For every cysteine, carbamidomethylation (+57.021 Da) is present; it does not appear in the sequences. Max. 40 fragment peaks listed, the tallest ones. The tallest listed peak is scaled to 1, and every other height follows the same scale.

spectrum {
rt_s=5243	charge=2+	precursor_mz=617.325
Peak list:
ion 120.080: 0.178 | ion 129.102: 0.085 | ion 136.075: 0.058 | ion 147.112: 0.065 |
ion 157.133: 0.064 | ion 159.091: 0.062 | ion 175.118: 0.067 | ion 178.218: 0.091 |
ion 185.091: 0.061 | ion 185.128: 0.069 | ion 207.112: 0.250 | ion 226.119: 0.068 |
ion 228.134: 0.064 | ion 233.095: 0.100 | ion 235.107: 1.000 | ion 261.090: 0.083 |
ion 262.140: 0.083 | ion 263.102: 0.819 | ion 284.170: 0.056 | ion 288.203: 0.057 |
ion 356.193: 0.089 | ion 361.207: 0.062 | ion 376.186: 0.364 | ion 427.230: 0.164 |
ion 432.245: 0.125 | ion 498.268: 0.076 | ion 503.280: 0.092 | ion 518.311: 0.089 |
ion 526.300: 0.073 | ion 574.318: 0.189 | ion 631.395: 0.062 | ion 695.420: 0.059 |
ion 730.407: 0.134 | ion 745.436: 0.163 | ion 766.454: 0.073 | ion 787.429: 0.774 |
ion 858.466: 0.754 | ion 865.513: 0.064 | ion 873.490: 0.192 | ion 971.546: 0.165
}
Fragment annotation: 120.080 imm(F), 129.102 y1-18, 147.112 y1, 157.133 int LA-28, 185.128 int LA, 228.134 int GVA, 235.107 a2, 262.140 y2, 263.102 b2, 361.207 y3, 376.186 b3, 432.245 y4, 503.280 y5, 574.318 y6, 730.407 y8, 787.429 y9, 858.466 y10, 971.546 y11
Proposed sequence: DFLAGGVAAAVS[+27.9949]K 0.90
Elemental formula: C55H88N14O18
Explained intensity: 71%
Bonds covered: 10 of 12
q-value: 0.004
Source protein: ADP/ATP translocase 1 (SLC25A4, P12235)
Position in protein: 11-23
Stretches of unproven order: D1-F2, G6-V7

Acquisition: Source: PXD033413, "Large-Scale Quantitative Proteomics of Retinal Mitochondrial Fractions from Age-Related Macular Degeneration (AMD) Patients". The sample is from Homo sapiens. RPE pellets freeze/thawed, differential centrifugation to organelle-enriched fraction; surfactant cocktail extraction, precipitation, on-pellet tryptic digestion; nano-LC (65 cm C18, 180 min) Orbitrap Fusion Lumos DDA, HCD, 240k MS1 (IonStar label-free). Enzyme: trypsin. Instrument = Orbitrap Fusion Lumos.